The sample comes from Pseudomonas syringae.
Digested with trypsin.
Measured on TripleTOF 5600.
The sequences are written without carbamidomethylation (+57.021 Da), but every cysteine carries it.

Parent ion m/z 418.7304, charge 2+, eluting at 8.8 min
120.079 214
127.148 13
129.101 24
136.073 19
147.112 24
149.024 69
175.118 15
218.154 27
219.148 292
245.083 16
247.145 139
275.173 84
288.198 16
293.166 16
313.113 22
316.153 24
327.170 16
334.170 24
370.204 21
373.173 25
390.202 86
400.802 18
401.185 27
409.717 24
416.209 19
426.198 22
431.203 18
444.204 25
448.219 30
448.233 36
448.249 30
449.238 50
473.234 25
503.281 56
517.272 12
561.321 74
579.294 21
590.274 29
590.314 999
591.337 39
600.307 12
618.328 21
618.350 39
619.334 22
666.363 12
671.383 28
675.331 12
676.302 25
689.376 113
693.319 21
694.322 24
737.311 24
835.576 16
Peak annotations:
ion	m/z
y1	147.112
y2	218.154
y3	275.173
y4	390.202
y5	503.281
y6	590.314
y7	689.376
b2	247.145
b3	334.170
y1-H2O	129.101
y4-NH3	373.173
y7-H2O	671.383
a2	219.148
p-H2O++	409.717
imm. F	120.079
Ranked matches:
1. FVSIDGAK (0.99)
Modifications: none
Calculated monoisotopic mass: 835.4440 Da
Matched intensity: 70%
Residues the ladder does not order: none